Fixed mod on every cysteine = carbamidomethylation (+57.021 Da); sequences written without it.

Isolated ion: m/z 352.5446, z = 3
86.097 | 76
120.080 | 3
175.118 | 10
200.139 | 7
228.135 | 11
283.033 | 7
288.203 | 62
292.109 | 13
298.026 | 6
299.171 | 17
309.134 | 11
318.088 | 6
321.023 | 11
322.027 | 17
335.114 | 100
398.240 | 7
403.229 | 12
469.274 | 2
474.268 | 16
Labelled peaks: 175.12 y1 | 288.20 y2 | 403.23 y3 | 474.27 y4 | 228.14 b2 | 299.17 b3 | 398.24 b4 | 469.27 b5 | 200.14 a2 | 86.10 immonium L/I
Ranked matches:
#1 NLAVAIADLR | 99%
Modified residues: none
Formula: C46H82N14O14
Precursor error: -1.4 ppm
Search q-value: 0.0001
Protein: Lipoyl synthase (lipA, Q88DM5)
Protein positions: 134-143
Species: Pseudomonas putida
Neutral mass: 1054.612 Da
Order not shown by the fragments: N1-L2

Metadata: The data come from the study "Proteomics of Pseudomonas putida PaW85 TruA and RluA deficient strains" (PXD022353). Taxonomy: Pseudomonas putida KT2440. The sample: strain: PaW85 (KT2440 isogenic); material: whole cells; genotype: truA deletion; medium: M9 glucose + casamino acids; time: mid-log phase. Digestion protease: trypsin. The mass spectrometer was LTQ Orbitrap XL.